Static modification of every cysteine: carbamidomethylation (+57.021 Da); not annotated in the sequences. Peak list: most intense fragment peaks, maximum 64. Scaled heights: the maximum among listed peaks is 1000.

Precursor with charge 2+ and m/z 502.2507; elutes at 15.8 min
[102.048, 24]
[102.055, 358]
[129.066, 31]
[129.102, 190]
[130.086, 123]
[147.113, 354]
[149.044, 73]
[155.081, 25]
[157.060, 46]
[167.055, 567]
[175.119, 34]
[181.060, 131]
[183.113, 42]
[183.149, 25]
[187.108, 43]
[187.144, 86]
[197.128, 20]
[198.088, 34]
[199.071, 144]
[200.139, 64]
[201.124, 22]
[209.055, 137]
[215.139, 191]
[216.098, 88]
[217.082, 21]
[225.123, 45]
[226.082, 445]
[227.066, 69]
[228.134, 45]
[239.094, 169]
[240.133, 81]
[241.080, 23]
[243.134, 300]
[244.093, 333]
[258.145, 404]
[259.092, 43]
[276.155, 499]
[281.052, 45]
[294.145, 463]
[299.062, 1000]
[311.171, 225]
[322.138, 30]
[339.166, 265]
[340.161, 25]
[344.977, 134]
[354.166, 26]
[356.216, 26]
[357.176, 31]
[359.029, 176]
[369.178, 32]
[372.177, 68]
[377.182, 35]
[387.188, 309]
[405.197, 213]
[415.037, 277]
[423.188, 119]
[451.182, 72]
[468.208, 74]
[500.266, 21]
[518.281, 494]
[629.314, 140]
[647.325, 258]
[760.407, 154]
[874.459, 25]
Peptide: ENLELEEK (0.50) or ENLEIEEK (0.50)
The I/L forms fit the peaks equally well.
Peak labels, assuming the first: 276.155 y2 | 518.281 y4 | 226.082 b2-H2O | 258.145 y2-H2O | 102.055 a1 | 147.113 y1 | 244.093 b2 | 387.188 y3-H2O | 243.134 int. LE | 339.166 b3-H2O | 647.325 y5 | 405.197 y3 | 215.139 int. LE-CO | 129.102 y1-H2O | 760.407 y6 | 629.314 y5-H2O | 130.086 y1-NH3 | 216.098 a2 | 468.208 b4-H2O | 227.066 b2-NH3 | 372.177 int. ELE | 200.139 int. NL-CO | 225.123 int. LE-H2O | 228.134 int. NL | 259.092 int. EE | 357.176 b3 | 354.166 int. ELE-H2O | 356.216 int. LEL | 874.459 y7 | 241.080 int. EE-H2O | 500.266 y4-H2O

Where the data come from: The sample originates from Xenopus laevis. Experimental condition: material: egg extract replicating chromatin; fraction: band 06. The protease used was trypsin. The measurements were made on Orbitrap Fusion Lumos.